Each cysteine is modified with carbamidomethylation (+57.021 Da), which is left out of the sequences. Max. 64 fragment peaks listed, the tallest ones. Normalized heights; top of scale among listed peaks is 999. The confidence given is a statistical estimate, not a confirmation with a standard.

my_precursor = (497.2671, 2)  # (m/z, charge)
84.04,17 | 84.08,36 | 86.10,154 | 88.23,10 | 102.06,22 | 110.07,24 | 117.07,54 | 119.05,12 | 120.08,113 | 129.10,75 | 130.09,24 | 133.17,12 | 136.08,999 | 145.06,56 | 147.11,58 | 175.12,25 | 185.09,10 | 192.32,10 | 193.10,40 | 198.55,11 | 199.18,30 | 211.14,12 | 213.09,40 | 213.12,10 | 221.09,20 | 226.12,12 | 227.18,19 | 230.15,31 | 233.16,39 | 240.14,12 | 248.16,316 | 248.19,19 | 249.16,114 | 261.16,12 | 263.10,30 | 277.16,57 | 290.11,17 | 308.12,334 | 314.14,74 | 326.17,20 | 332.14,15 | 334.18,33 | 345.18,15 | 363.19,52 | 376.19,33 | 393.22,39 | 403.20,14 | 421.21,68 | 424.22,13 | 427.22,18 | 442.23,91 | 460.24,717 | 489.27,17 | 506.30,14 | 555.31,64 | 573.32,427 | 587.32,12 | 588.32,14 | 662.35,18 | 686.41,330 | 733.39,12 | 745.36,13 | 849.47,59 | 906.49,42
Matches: {"SVFSLPTDK": 0.90, "SVFSLPDTK": 0.05}
Modified residues: none; Calculated mass: 992.5179 Da; Precursor mass error: +1.8 ppm; Matched intensity: 41%; Backbone bonds with an ion: 6 of 8; Source protein: ATP-dependent RNA helicase (TGME49_244000, S8GPL4); Protein positions: 588-596; Protein's organism: Toxoplasma gondii
Fragment assignments for the leading candidate: y4 (460.24) | y5 (573.32) | Imm-L/I (86.10) | Imm-F (120.08) | y4-H2O (442.23) | y1-H2O (129.10) | PTD internal (314.14) | b4 (421.21) | y5-H2O (555.31) | y1 (147.11) | y3 (363.19) | y8 (906.49) | a4 (393.22) | Imm-K-NH3 (84.08) | b3 (334.18) | y1-NH3 (130.09) | LPTD internal (427.22) | y3-H2O (345.18) | b4-H2O (403.20)

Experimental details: Organism(s): Toxoplasma gondii ME49. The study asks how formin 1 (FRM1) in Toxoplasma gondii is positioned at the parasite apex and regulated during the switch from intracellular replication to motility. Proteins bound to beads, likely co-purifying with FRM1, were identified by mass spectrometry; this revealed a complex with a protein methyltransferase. Experimental condition: strain: ME49; extract: in-gel tryptic digest. For digestion, trypsin was used. Acquisition was done on Orbitrap Eclipse.